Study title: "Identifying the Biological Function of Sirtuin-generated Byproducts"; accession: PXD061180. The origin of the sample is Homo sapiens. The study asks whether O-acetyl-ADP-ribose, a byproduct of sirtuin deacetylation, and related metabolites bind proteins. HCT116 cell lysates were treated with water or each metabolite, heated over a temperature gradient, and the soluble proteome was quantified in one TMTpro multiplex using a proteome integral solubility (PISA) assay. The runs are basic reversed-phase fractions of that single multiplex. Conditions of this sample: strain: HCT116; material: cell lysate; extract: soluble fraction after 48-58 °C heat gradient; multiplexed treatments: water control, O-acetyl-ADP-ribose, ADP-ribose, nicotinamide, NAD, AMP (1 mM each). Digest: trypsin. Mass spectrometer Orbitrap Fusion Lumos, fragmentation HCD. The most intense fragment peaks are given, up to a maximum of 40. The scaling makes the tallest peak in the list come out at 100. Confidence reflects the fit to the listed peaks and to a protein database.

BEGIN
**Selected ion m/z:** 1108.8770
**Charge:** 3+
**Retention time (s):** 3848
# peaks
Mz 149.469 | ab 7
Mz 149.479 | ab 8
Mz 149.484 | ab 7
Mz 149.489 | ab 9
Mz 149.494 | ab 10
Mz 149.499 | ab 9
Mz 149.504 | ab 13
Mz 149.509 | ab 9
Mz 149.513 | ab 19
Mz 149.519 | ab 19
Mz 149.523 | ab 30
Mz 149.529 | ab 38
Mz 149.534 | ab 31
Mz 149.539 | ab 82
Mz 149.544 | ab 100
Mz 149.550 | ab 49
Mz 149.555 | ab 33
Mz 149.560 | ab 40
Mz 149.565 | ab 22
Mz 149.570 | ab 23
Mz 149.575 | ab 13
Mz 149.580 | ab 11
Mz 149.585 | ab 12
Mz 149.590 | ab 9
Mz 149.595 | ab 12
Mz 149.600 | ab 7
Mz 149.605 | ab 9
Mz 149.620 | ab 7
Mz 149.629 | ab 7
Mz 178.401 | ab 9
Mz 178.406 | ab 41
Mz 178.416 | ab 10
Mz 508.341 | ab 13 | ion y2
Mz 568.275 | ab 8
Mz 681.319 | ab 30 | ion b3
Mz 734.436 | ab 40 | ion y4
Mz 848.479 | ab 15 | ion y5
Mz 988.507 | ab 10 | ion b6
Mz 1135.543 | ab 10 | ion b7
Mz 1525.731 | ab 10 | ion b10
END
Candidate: [+304.2071]-DTC[+57.0215]PPLM[+15.9949]LYNPTTYQM[+15.9949]DVNPEGK[+304.2071], highly likely
Modified residues: a TMTpro tag on the N-terminus, carbamidomethylation on C3, oxidation on M7, oxidation on M16 and a TMTpro tag on K23; Molecular formula: C132[13C]14H228N30[15N]4O47S3; Share of listed intensity explained: 15%; Cleavages seen: 7 of 22; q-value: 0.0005; From protein: Epidermal growth factor receptor (EGFR, P00533); Protein positions: 262-284; Protein's organism: Homo sapiens; Observed mass: 3323.609 Da